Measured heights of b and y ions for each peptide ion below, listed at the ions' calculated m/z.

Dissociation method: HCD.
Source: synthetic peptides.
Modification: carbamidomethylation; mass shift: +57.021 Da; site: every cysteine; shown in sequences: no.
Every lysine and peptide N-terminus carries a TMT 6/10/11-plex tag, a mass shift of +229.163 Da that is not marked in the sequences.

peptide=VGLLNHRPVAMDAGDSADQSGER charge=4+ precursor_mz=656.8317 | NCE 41
175.119	36	y1
304.162	3	y2
329.239	14	b1
340.549	2	b7+++
361.183	15	y3
372.900	4	b8+++
386.260	15	b2
405.922	7	b9+++
429.601	6	b10+++
432.269	3	b6++
448.215	35	y4
499.344	27	b3
510.319	18	b7++
511.624	20	b12+++
535.303	2	b13+++
558.846	3	b8++
576.274	47	y5
592.652	1	b15+++
608.380	20	b9++
612.428	14	b4
643.898	41	b10++
691.301	47	y6
709.419	14	b11++
726.471	16	b5
762.338	21	y7
766.932	100	b12++
802.451	7	b13++
830.961	10	b14++
849.370	24	y8
863.530	5	b6
888.475	20	b15++
964.397	6	y9
1019.631	2	b7
1021.418	9	y10
1092.455	2	y11

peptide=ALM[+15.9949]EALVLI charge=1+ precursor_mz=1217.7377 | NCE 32
245.186	1	y2
301.207	30	b1
344.254	1	y3
414.291	41	b2
561.327	17	b3
690.369	36	b4
761.406	72	b5
874.491	100	b6
973.559	83	b7
1086.643	29	b8

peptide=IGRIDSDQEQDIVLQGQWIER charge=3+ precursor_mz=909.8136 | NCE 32
175.119	22	y1
278.692	3	b3++
304.162	3	y2
343.254	7	b1
392.748	29	b5++
417.246	3	y3
436.264	3	b6++
493.777	47	b7++
556.377	3	b3
557.806	6	b8++
603.325	5	y4
622.328	11	b9++
669.461	1	b4
686.357	9	b10++
731.383	2	y5
743.870	100	b11++
784.488	5	b5
788.405	22	y6
800.412	22	b12++
849.947	16	b13++
906.489	5	b14++
916.464	18	y7
970.518	6	b15++
986.547	9	b7
999.029	2	b16++
1029.548	30	y8
1063.058	2	b17++
1114.605	2	b8
1128.616	23	y9
1241.700	16	y10
1243.648	6	b9
1277.161	3	b20++
1356.727	8	y11
1371.707	2	b10
1484.786	3	y12
1486.734	9	b11
1599.818	2	b12
1698.886	2	b13
1741.887	5	y14
1943.946	2	y16

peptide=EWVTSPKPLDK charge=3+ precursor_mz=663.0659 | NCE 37
359.213	56	b1
376.276	83	y1
491.303	17	y2
545.292	44	b2
578.379	61	y6++
604.387	11	y3
621.895	28	y7++
643.879	83	b7++
644.361	72	b3
672.419	39	y8++
701.440	100	y4
721.953	22	y9++
745.408	33	b4
748.948	6	b9++
806.461	50	b10++
814.992	33	y10++
832.440	33	b5
1155.750	11	y6
1242.782	6	y7
1286.751	6	b7

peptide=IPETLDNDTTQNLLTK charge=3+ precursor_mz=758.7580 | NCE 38
343.254	65	b1
376.276	58	y1
477.323	100	y2
569.350	24	b3
590.407	84	y3
670.397	30	b4
703.492	22	y4
783.481	26	b5
817.534	25	y5
898.508	24	b6
945.593	5	y6
1012.551	10	b7
1127.578	21	b8
1228.626	8	b9
1329.674	5	b10

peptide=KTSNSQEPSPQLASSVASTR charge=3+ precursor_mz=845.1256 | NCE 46
175.119	75	y1
276.167	21	y2
294.218	13	b1++
344.742	13	b2++
363.199	26	y3
388.258	27	b3++
434.236	28	y4
445.279	78	b4++
488.795	79	b5++
533.304	15	y5
552.824	95	b6++
587.428	59	b1
617.346	63	b7++
620.336	30	y6
665.872	20	b8++
688.476	11	b2
707.368	56	y7
709.388	16	b9++
775.508	12	b3
778.405	100	y8
889.551	41	b4
891.489	68	y9
976.583	17	b5
1019.548	21	y10
1104.641	20	b6
1116.601	44	y11
1203.633	14	y12
1233.684	14	b7
1300.686	28	y13

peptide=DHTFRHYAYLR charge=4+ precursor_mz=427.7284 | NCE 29
175.119	46	y1
241.632	23	b2++
288.203	11	y2
292.156	4	b3++
341.849	5	b6+++
345.197	100	b1
396.203	8	b7+++
409.552	15	y9+++
411.716	5	y6++
419.882	8	b8+++
443.740	23	b5++
451.266	52	y3
455.239	13	y10+++
482.256	24	b2
489.767	13	y7++
512.270	54	b6++
522.303	35	y4
563.301	44	y8++
593.801	7	b7++
613.825	55	y9++
629.320	9	b8++
685.367	14	y5